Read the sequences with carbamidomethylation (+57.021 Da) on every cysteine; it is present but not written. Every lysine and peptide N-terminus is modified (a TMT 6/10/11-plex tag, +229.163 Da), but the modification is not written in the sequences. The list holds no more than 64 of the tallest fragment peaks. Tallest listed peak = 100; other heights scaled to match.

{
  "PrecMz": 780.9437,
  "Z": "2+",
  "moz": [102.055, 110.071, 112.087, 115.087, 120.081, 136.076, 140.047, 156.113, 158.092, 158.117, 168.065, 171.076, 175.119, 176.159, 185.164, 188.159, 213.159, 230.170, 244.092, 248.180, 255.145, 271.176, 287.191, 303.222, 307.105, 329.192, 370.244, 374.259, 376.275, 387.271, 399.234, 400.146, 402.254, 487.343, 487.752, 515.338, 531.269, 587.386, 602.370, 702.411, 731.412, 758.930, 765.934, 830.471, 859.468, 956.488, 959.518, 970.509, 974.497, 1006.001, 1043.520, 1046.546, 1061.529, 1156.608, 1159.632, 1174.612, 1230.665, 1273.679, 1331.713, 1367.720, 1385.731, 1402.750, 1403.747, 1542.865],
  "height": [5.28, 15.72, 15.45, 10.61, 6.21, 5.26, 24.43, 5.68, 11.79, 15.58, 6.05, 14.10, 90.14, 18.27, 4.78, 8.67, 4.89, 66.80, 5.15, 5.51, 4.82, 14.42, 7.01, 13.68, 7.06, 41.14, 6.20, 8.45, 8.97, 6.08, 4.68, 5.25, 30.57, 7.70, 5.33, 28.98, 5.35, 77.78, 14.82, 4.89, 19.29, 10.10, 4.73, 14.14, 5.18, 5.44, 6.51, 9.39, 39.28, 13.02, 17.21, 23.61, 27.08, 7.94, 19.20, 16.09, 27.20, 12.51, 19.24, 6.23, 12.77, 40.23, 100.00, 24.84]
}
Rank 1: TALSEQDSIVLR - confident
Mods: only the fixed ones
Chemical formula: C64[13C]4H118N17[15N]O23
Theoretical neutral mass: 1559.8722 Da
Precursor error: +0.4 ppm
Bond coverage: 11 of 11
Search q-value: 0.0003
Taxon: Nematostella vectensis
Explained peaks:
- 102.055: imm(E)
- 112.087: imm(R-NH3)
- 158.092: y1-NH3
- 175.119: y1
- 185.164: int IV-CO
- 213.159: int IV
- 230.170: tag ion
- 244.092: int QD
- 271.176: y2-NH3
- 303.222: a1
- 370.244: y3-NH3
- 374.259: a2
- 387.271: y3
- 402.254: b2
- 487.343: a3
- 515.338: b3
- 587.386: y5
- 602.370: b4
- 702.411: y6
- 731.412: b5
- 830.471: y7
- 859.468: b6
- 956.488: b7-H2O
- 959.518: y8
- 974.497: b7
- 1043.520: b8-H2O
- 1046.546: y9
- 1061.529: b8
- 1156.608: b9-H2O
- 1159.632: y10
- 1174.612: b9
- 1230.665: y11
- 1273.679: b10

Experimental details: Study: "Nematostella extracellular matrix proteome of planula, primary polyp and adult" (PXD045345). The sample was taken from Nematostella vectensis. Experimental condition: material: decellularized mesoglea (extracellular matrix). Enzymatic digestion was performed using trypsin. The instrument in this experiment was Q Exactive.